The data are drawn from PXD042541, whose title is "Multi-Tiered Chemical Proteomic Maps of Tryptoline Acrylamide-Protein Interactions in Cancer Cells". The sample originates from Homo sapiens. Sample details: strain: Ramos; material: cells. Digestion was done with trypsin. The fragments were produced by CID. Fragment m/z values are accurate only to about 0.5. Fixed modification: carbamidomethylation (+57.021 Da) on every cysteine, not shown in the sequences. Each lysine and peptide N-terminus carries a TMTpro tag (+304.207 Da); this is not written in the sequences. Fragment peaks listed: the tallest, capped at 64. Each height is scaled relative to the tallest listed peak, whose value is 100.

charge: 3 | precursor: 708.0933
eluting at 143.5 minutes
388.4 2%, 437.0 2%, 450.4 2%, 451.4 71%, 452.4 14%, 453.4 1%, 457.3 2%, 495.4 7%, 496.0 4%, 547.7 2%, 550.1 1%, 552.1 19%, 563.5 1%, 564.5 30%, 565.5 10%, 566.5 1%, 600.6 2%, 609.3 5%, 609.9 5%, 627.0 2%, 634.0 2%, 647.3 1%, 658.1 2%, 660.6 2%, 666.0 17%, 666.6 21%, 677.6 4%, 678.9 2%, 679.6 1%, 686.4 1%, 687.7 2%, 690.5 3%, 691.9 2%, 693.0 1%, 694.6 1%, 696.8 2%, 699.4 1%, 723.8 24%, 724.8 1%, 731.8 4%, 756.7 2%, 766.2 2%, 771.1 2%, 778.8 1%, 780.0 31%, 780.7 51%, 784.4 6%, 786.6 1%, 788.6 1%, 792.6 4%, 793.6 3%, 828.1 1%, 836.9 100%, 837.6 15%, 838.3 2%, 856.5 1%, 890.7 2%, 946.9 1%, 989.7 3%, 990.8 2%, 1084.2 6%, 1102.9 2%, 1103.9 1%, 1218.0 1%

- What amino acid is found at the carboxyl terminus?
  K, that is, lysine.

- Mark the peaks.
  y1: 451.4
y2: 564.5
y3: 677.6
y4: 792.6
b5: 890.7
b6: 989.7
b6^2: 495.4
b7^2: 552.1
b9^2: 666.0
b10^2: 723.8
b11^2: 780.0
b12^2: 836.9
b8-H2O^2: 600.6
b11-H2O^2: 771.1
y1 iso1: 452.4
y2 iso1: 565.5
b6 iso1: 990.8

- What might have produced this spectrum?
  NQITEVLDLDLIK, 0.99

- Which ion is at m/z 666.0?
  It is b9^2 at m/z 666.0: the first 9 residues (NQITEVLDL), charge 2+.